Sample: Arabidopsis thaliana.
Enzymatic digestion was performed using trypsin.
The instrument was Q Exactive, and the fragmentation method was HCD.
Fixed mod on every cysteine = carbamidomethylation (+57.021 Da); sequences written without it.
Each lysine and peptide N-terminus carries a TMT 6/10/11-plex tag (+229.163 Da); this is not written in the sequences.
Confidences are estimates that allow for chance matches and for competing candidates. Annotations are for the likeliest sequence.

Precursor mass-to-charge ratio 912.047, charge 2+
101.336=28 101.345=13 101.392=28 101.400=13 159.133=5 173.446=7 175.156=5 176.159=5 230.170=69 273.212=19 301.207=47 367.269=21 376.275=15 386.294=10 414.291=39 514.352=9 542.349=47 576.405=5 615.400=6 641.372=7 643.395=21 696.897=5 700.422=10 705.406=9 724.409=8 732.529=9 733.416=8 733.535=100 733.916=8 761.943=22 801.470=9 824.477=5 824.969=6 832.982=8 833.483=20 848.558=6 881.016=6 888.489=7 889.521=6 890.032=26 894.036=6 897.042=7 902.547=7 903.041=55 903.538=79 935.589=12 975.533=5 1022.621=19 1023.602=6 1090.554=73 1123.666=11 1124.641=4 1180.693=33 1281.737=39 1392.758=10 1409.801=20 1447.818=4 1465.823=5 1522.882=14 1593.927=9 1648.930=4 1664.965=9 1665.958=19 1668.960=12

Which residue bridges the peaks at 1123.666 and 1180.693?
Spacing 57.027 -> glycine (G), residue mass 57.021.

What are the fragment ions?
y1 +K: 376.275
y2 +K: 733.535
y3 +D: 848.558
y4 +S: 935.589
y5 +S: 1022.621
y6 +T: 1123.666
y7 +G: 1180.693
y8 +T: 1281.737
y8^2: 641.372
y9 +Q: 1409.801
y9^2: 705.406
y10 +L: 1522.882
y10^2: 761.943
b1 +A: 301.207
b2 +L: 414.291
b3 +Q: 542.349
b4 +T: 643.395
b5 +G: 700.422
b6 +T: 801.470
b7 +S: 888.489
b8 +S: 975.533
b9 +D: 1090.554
b10 +K: 1447.818
b10^2: 724.409
y9-NH3: 1392.758
y9-NH3^2: 696.897
a1: 273.212
a2: 386.294
a3: 514.352
a4: 615.400
p-H2O^2: 903.041
p-NH3^2: 903.538
tag ion: 230.170

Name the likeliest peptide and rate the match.
ALQTGTSSDKK - 99%

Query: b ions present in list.
b1, b2, b3, b4, b5, b6, b7, b8, b9 and b10.

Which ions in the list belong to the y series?
y1, y2, y3, y4, y5, y6, y7, y8, y9 and y10.